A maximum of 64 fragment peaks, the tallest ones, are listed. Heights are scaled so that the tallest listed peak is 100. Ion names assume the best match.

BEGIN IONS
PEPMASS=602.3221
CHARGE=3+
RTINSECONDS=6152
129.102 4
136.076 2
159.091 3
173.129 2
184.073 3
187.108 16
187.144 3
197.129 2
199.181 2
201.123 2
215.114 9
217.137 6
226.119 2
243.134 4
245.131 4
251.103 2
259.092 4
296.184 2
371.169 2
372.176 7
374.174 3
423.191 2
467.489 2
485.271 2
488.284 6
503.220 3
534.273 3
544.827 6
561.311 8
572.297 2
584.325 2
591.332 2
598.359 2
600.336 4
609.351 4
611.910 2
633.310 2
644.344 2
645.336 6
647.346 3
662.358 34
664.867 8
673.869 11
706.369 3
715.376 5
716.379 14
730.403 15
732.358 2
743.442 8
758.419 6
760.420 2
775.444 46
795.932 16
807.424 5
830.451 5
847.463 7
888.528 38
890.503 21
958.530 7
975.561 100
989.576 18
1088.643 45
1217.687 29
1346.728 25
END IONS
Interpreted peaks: y5 = 561.31 | y6 = 662.36 | y7 = 775.44 | y8 = 888.53 | y9 = 975.56 | y9(2+) = 488.28 | y10 = 1088.64 | y10(2+) = 544.83 | y11 = 1217.69 | y11(2+) = 609.35 | y12 = 1346.73 | y12(2+) = 673.87 | y14(2+) = 795.93 | y1-H2O = 129.10 | y6-H2O = 644.34 | y6-NH3 = 645.34 | y7-NH3 = 758.42 | y9-NH3 = 958.53 | y11-H2O(2+) = 600.34 | y12-H2O(2+) = 664.87 | a2 = 187.11 | int(LS-CO) = 173.13 | int(LS) = 201.12 | int(ML-CO) = 217.14 | int(LE) = 243.13 | int(ML) = 245.13 | int(EE) = 259.09 | int(LEE) = 372.18 | int(MLE) = 374.17 | int(MLEE) = 503.22
Shortlist: {"DVMLEELSLLTNRGSK": 0.99}
Modified residues: none
Molecular formula: C76H133N21O27S
Protein's organism: Mus musculus

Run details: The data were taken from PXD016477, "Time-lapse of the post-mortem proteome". This sample is of Mus musculus origin. This study follows the proteome of the mouse mandible (dentary) through post-mortem time to see which cellular pathways persist or change after death. Dentaries from adult male mice kept at 21 °C after death were collected at 1, 3, 6, 24, 96, 168 and 720 h post-mortem, with three or four dentaries per time point, and compared by label-free spectral counting. Cleavage enzyme: trypsin. The data come from Q Exactive.